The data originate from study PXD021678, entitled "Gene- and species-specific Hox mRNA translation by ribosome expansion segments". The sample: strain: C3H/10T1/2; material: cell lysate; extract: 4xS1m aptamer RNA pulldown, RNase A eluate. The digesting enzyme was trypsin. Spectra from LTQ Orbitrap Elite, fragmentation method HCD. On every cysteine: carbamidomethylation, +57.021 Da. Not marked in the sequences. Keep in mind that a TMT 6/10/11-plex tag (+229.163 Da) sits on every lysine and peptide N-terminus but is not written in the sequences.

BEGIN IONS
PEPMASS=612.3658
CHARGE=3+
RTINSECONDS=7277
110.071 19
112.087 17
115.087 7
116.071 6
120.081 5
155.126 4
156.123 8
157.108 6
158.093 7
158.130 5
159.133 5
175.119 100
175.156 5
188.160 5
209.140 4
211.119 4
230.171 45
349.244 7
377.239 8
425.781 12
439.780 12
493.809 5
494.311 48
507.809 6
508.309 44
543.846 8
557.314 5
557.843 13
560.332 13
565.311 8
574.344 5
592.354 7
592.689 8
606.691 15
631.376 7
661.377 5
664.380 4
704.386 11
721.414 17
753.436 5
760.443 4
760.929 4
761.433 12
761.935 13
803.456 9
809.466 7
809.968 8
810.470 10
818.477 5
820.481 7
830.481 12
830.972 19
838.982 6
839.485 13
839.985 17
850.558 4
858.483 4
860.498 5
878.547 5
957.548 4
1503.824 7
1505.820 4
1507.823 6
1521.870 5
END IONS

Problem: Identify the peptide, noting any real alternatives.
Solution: FKGSHVFTAARR
Confidence: 0.99
Runners-up: n/a

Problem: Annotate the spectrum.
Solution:
mz,ion
175.119,y1
230.171,tag ion
508.309,b5++
110.071,Imm-H
112.087,Imm-R-NH3
721.414,y6
606.691,parent-NH3+++
557.843,b6++
439.780,b4++
704.386,y6-NH3
803.456,y7-NH3
377.239,b1
820.481,y7
349.244,a1
158.093,y1-NH3
631.376,b7++
157.108,y1-H2O
557.314,y5-NH3
574.344,y5
878.547,b4
120.081,Imm-F
850.558,a4
957.548,y8

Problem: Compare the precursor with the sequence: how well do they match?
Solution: That is an error of +1.3 ppm, since the calculated m/z is 612.3650.

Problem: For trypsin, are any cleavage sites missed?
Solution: Missed sites: 2, after K2 and R11.

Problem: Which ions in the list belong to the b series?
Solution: b1, b4, b5, b6 and b7.

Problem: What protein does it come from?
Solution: Lupus La protein homolog (Ssb, P32067), residues 339 to 350.